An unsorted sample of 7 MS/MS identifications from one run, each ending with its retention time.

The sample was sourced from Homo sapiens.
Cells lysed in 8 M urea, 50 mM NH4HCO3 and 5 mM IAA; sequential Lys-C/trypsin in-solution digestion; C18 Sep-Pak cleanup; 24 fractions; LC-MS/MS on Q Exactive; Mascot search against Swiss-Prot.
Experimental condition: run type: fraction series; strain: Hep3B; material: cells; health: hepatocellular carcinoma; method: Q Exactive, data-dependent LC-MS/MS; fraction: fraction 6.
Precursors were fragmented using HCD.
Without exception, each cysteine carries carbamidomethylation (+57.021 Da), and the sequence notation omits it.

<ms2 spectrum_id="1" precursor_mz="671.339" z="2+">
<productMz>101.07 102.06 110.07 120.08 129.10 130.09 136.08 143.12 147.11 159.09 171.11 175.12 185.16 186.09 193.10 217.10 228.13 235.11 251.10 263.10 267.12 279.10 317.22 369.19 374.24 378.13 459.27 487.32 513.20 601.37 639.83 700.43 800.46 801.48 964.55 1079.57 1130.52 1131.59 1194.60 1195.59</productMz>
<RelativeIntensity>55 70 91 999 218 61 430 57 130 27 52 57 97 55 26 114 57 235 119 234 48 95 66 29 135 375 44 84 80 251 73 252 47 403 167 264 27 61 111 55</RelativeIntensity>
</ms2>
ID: FDDYTVNLGGLK
Confidence in the match: very high
What each peak is: 120.08 = Imm-F; 129.10 = y_1-H2O; 130.09 = y_1-NH3; 136.08 = Imm-Y; 143.12 = int(LG-CO); 147.11 = y_1; 171.11 = int(LG); 228.13 = int(NL); 235.11 = a_2; 251.10 = int(DY-CO); 263.10 = b_2; 279.10 = int(DY); 317.22 = y_3; 374.24 = y_4; 378.13 = b_3; 487.32 = y_5; 601.37 = y_6; 700.43 = y_7; 801.48 = y_8; 964.55 = y_9; 1079.57 = y_10; 1194.60 = y_11
Recorded at 33.7 min

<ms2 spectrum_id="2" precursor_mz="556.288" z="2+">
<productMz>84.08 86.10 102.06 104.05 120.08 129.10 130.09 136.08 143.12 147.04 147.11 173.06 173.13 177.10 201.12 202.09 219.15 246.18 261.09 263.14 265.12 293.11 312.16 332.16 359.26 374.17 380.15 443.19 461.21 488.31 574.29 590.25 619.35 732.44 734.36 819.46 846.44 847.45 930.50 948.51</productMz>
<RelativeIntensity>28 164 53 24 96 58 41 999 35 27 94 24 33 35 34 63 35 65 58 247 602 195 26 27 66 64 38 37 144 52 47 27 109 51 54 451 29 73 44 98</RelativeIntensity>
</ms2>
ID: YESLMEIVK
Confidence in the match: very high
What each peak is: 84.08 = Imm-K-NH3; 86.10 = Imm-L/I; 102.06 = Imm-E; 104.05 = Imm-M; 129.10 = y_1-H2O; 130.09 = y_1-NH3; 136.08 = Imm-Y; 147.11 = y_1; 173.13 = int(SL-CO); 201.12 = int(SL); 246.18 = y_2; 261.09 = int(ME); 265.12 = a_2; 293.11 = b_2; 332.16 = int(SLM); 359.26 = y_3; 374.17 = int(LME); 380.15 = b_3; 461.21 = int(ESLM); 488.31 = y_4; 619.35 = y_5; 732.44 = y_6; 819.46 = y_7; 930.50 = y_8-H2O; 948.51 = y_8
Recorded at 35.3 min

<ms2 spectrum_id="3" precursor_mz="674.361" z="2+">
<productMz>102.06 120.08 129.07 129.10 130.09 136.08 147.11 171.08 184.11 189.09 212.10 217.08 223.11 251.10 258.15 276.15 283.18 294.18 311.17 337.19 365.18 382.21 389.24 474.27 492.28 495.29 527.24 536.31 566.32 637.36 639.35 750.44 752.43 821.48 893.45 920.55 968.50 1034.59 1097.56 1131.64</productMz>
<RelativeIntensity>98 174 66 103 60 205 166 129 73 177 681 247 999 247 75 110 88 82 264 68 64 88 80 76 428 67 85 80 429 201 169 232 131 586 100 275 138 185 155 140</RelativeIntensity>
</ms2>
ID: TDPNVALTFLEK
Confidence in the match: very high
What each peak is: 102.06 = Imm-E; 120.08 = Imm-F; 129.10 = y_1-H2O; 130.09 = y_1-NH3; 147.11 = y_1; 184.11 = int(PN-CO); 189.09 = a_2; 212.10 = int(PN); 217.08 = b_2; 258.15 = y_2-H2O; 276.15 = y_2; 311.17 = int(PNV); 382.21 = int(PNVA); 389.24 = y_3; 495.29 = int(PNVAL); 527.24 = b_5; 536.31 = y_4; 566.32 = y_10++; 637.36 = y_5; 750.44 = y_6; 821.48 = y_7; 920.55 = y_8; 1034.59 = y_9; 1131.64 = y_10
Recorded at 39.2 min

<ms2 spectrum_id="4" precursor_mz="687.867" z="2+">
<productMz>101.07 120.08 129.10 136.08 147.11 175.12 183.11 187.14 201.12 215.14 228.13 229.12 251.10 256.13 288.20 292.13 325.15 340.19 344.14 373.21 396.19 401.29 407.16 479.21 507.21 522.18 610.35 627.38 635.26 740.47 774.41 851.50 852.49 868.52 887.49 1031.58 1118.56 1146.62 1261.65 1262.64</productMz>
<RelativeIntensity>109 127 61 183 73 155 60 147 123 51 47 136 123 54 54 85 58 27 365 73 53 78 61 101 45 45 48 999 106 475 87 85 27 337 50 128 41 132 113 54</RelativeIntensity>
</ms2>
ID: LDDYQLPEILR
Confidence in the match: very high
What each peak is: 101.07 = Imm-Q; 136.08 = Imm-Y; 175.12 = y_1; 201.12 = a_2; 229.12 = b_2; 288.20 = y_2; 292.13 = int(YQ); 340.19 = int(LPE); 344.14 = b_3; 401.29 = y_3; 407.16 = int(DYQ); 479.21 = a_4; 507.21 = b_4; 522.18 = int(DDYQ); 610.35 = y_5-NH3; 627.38 = y_5; 635.26 = b_5; 740.47 = y_6; 851.50 = y_7-NH3; 868.52 = y_7; 1031.58 = y_8; 1146.62 = y_9; 1261.65 = y_10
Recorded at 40.1 min

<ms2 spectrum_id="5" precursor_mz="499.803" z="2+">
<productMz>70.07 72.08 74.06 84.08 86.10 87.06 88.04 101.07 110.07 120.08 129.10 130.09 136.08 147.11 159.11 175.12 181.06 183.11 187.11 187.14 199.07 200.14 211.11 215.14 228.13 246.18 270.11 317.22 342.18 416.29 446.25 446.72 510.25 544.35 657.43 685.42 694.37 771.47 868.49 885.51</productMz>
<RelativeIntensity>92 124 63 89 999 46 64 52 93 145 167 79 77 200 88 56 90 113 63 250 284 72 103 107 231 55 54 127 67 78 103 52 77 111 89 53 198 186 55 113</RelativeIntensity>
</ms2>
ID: LNNLQVAVK
Confidence in the match: very high
What each peak is: 72.08 = Imm-V; 84.08 = Imm-K-NH3; 86.10 = Imm-L/I; 87.06 = Imm-N; 101.07 = Imm-Q; 129.10 = y_1-H2O; 130.09 = y_1-NH3; 147.11 = y_1; 200.14 = a_2; 211.11 = b_2-NH3; 228.13 = b_2; 246.18 = y_2; 317.22 = y_3; 342.18 = b_3; 416.29 = y_4; 544.35 = y_5; 657.43 = y_6; 771.47 = y_7; 868.49 = y_8-NH3; 885.51 = y_8
Recorded at 20.2 min

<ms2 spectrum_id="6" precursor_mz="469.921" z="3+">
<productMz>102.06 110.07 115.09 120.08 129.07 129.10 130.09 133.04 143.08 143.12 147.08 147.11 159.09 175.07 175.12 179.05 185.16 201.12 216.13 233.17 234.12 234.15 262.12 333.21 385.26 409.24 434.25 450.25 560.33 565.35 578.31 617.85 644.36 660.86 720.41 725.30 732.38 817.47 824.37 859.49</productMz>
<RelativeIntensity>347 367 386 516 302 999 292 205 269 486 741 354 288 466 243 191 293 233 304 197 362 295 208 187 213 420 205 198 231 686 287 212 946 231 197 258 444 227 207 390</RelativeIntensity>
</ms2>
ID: SSNFLSKPVDVSK
Confidence in the match: very high
What each peak is: 120.08 = Imm-F; 129.10 = y_1-H2O; 130.09 = y_1-NH3; 147.08 = a_2; 147.11 = y_1; 175.07 = b_2; 216.13 = y_2-H2O; 234.15 = y_2; 333.21 = y_3; 560.33 = y_10++; 644.36 = y_6; 660.86 = y_12++; 859.49 = y_8
Recorded at 21.3 min

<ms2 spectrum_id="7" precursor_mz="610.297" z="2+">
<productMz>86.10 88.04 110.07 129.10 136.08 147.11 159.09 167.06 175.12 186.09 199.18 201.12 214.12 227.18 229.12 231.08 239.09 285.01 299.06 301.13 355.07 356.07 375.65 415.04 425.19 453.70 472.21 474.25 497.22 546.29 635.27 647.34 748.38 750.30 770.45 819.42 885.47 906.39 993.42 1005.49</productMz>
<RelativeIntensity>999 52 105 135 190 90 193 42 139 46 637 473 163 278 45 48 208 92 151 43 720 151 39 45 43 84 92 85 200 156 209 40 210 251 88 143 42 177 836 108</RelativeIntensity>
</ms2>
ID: ILSGVDYCHR
Confidence in the match: very high
What each peak is: 86.10 = Imm-L/I; 88.04 = Imm-D; 110.07 = Imm-H; 136.08 = Imm-Y; 175.12 = y_1; 199.18 = a_2; 201.12 = int(LS); 227.18 = b_2; 375.65 = y_5++; 425.19 = y_6++; 453.70 = y_7++; 472.21 = y_3; 497.22 = y_8++; 635.27 = y_4; 748.38 = b_7; 750.30 = y_5; 906.39 = y_7; 993.42 = y_8
Recorded at 18.0 min